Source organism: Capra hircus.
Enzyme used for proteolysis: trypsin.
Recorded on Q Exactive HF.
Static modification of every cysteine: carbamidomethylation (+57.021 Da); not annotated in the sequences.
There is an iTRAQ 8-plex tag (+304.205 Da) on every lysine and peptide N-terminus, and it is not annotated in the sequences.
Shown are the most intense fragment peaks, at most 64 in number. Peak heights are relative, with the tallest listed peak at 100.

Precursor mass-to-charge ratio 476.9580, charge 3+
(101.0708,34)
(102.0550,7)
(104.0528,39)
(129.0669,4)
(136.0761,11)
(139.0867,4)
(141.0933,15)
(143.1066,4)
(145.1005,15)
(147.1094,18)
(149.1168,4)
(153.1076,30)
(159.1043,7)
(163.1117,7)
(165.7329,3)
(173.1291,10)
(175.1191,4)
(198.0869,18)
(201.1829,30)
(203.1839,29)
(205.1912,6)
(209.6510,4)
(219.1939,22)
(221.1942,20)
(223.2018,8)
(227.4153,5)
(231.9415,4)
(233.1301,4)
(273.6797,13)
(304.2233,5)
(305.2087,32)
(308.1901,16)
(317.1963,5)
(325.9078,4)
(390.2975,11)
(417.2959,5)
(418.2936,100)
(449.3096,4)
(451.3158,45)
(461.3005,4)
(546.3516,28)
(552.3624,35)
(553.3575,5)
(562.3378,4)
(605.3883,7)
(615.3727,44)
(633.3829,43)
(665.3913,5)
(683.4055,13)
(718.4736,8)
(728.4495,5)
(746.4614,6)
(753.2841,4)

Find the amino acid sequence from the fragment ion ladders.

Neutral precursor mass: 1427.852 Da, from m/z 476.9580 at charge 3+.

y ladder, read from the C-terminal end, beginning with water plus a proton (19.018):
y1 451.3158: +432.2980 = K(+304.21)
y2 552.3624: +101.0466 = T
y3 683.4055: +131.0431 = M
Last y -> MH+ (whole peptide): 745.45 = an unresolved gap

b ions: N-terminus first, starting mass one proton (1.007):
b1 418.2936: +417.2863 = L/I with the terminal +304.21
b2 546.3516: +128.0580 = Q
b3 633.3829: +87.0313 = S
b4 746.4614: +113.0785 = L/I
Mass difference, last b ion to MH+ minus H2O: 664.39 = an unresolved gap

The matching sequence is IQSLMTK, which has a calculated mass of 1427.863 Da. Caveat: nothing in these steps tells L from I.

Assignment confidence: 99%
Explained peaks:
* 451.3158 = y1
* 552.3624 = y2
* 683.4055 = y3
* 418.2936 = b1
* 546.3516 = b2
* 633.3829 = b3
* 746.4614 = b4
* 665.3913 = y3-H2O
* 615.3727 = b3-H2O
* 728.4495 = b4-H2O
* 390.2975 = a1
* 605.3883 = a3
* 718.4736 = a4
* 101.0708 = immonium Q
* 104.0528 = immonium M
* 305.2087 = whole tag